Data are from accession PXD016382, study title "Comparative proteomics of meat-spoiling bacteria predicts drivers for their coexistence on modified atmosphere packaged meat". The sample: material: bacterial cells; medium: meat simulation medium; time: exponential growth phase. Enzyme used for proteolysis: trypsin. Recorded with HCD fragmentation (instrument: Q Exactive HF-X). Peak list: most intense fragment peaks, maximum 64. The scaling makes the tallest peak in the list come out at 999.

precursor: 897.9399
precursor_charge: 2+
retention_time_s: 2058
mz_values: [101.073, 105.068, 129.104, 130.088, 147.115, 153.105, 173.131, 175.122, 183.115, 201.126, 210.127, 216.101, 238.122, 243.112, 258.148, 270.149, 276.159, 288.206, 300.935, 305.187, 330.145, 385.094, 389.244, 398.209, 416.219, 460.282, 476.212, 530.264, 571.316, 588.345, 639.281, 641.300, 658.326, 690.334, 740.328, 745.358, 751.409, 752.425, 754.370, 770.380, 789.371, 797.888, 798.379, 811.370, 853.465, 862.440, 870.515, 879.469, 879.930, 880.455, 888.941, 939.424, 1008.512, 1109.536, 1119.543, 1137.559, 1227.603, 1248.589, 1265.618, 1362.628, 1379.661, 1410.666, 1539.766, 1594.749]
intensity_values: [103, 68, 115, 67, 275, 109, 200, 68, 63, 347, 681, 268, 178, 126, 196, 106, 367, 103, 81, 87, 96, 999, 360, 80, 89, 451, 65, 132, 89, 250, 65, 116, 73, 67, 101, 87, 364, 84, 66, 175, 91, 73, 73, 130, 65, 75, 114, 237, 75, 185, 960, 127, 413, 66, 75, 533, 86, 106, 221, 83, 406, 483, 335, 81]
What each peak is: 147.115 (y1 +K), 276.159 (y2 +E), 389.244 (y3 +L), 460.282 (y4 +A), 588.345 (y5 +Q), 751.409 (y6 +Y), 879.469 (y7 +Q), 1008.512 (y8 +E), 1137.559 (y9 +E), 1265.618 (y10 +Q), 1379.661 (y11 +N), 690.334 (y11++), 754.370 (y12++ +Q), 1594.749 (y13 +S), 797.888 (y13++), 201.126 (b2 +VT), 416.219 (b4 +SQ), 530.264 (b5 +N), 658.326 (b6 +Q), 129.104 (y1-H2O), 130.088 (y1-NH3), 258.148 (y2-H2O), 571.316 (y5-NH3), 862.440 (y7-NH3), 1119.543 (y9-H2O), 1248.589 (y10-NH3), 1362.628 (y11-NH3), 745.358 (y12-H2O++), 789.371 (y13-NH3++), 183.115 (b2-H2O), 270.149 (b3-H2O), 398.209 (b4-H2O), 641.300 (b6-NH3), 173.131 (a2), 888.941 (p-H2O++), 216.101 (int SQ), 243.112 (int QN), 330.145 (int SQN), 101.073 (immonium Q)
Match: VTSQNQEEQYQALEK (almost certain)
PTMs: none; Chemical formula: C75H119N21O30; Error: +12.3 ppm; Intensity explained: 63%; Cleavages seen: 13 of 14